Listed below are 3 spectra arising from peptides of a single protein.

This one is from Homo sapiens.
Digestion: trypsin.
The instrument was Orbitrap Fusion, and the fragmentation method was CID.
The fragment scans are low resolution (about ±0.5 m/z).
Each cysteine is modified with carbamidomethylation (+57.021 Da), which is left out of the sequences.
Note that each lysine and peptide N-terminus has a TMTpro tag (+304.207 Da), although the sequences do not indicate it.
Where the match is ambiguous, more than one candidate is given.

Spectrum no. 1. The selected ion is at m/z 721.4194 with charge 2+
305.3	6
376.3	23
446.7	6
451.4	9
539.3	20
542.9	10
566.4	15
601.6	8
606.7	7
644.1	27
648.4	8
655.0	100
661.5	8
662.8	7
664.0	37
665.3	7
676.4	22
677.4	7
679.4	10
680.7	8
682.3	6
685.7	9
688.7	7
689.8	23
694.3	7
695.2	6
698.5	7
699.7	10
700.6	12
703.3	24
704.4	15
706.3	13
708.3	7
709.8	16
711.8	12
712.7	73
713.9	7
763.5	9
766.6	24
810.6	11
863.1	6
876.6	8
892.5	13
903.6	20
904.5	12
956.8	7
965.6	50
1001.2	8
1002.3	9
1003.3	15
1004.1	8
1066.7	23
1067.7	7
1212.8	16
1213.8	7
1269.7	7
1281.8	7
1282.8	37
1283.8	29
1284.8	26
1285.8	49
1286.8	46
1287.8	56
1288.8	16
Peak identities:
566.4  y2+ +KD
679.4  y3+ +L
766.6  y4+ +S
903.6  y5+ +H
1066.7  y6+ +Y
376.3  b1+ +A
539.3  b2+ +Y
676.4  b3+ +H
763.5  b4+ +S
876.6  b5+ +L
655.0  b6++ +K
661.5  y3-H2O+
648.4  a3+
712.7  precursor-H2O++
677.4  b3+ M+1
904.5  y5+ M+1
1067.7  y6+ M+1
Top candidate: AYHSLKD
Confidence: confident

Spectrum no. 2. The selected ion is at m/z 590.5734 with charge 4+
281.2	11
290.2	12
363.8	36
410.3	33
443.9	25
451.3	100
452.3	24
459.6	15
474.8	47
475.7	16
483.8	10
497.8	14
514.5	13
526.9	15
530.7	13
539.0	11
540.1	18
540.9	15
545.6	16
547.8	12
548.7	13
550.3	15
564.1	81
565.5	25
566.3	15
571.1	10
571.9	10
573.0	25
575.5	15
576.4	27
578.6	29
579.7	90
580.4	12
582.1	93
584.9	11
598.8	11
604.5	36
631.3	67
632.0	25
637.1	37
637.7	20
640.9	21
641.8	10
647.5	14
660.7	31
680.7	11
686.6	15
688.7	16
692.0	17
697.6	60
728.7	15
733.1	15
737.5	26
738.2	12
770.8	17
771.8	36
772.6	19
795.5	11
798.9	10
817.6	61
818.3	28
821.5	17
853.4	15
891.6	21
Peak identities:
451.3  y1+ +K
579.7  y2+ +Q
363.8  y3++ +F
640.9  y7++
697.6  y8++ +I
821.5  y10++ +TF
576.4  b3+ +ISA
647.5  b4+ +A
483.8  b7++ +ATF
604.5  b9++ +IQ
737.5  b11++ +HE
817.6  b12++ +C
474.8  b7-H2O++
452.3  y1+ M+1
Top candidate: ISAAATFIQHECFQK
Confidence: confident

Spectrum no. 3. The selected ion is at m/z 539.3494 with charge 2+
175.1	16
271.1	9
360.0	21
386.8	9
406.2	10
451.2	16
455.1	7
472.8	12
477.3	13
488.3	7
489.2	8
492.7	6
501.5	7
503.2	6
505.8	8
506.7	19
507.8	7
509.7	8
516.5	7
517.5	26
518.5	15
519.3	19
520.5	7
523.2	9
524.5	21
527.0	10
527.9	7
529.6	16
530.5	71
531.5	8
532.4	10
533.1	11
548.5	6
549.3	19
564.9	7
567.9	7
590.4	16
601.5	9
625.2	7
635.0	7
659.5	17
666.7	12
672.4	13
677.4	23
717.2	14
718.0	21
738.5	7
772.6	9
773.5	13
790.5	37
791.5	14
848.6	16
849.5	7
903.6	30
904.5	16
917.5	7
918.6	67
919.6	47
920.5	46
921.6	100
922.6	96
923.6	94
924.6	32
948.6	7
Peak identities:
175.1  y1+ +R
488.3  y4+ +SLL
601.5  y5+ +I
672.4  y6+ +A
406.2  b1+ +T
477.3  b2+ +A
590.4  b3+ +I
677.4  b4+ +S
790.5  b5+ +L
903.6  b6+ +L
271.1  y2-NH3+
530.5  precursor-H2O++
791.5  b5+ M+1
904.5  b6+ M+1
Top candidate: TAISLLR
Confidence: confident

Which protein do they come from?
Plakophilin-2 (PKP2, Q99959).

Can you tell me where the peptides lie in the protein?
ISAAATFIQHECFQK (370-384), TAISLLR (748-754), AYHSLKD (875-881).

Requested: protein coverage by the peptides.
3% (29 of 881 residues).